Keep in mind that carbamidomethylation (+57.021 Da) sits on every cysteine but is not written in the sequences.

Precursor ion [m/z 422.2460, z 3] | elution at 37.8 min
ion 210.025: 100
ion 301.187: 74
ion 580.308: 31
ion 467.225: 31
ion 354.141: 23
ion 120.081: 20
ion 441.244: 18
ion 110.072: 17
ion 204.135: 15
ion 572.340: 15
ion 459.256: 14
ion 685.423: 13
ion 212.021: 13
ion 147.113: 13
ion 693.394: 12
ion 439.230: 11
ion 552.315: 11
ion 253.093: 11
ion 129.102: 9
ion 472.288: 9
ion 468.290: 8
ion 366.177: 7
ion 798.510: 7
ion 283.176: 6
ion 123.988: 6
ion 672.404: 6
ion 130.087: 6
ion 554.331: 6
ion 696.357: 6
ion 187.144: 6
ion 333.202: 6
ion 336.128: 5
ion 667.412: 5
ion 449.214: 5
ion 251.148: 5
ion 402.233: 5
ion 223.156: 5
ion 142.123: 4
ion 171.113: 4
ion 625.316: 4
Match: LTDHIIIGTPGK, probability 0.50 or ITDHILIGTPGK, probability 0.50
Precursor neutral mass: 1263.716 Da
Matched peaks under the best match: 110.072 immonium H | 129.102 y1-H2O | 130.087 y1-NH3 | 147.113 y1 | 171.113 internal-IG | 187.144 a2 | 204.135 y2 | 223.156 internal-HI-CO | 251.148 internal-HI | 253.093 internal-DH | 283.176 y3-H2O | 301.187 y3 | 336.128 internal-TDH-H2O | 354.141 internal-TDH | 366.177 internal-DHI | 402.233 y4 | 439.230 a4 | 441.244 y5-H2O | 449.214 b4-H2O | 459.256 y5 | 467.225 b4 | 468.290 y9^2+ | 552.315 a5 | 554.331 y6-H2O | 572.340 y6 | 580.308 b5 | 667.412 y7-H2O | 685.423 y7 | 693.394 b6 | 798.510 y8

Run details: Peptides were produced with trypsin as the protease. MS instrument: Q Exactive | fragmentation: HCD.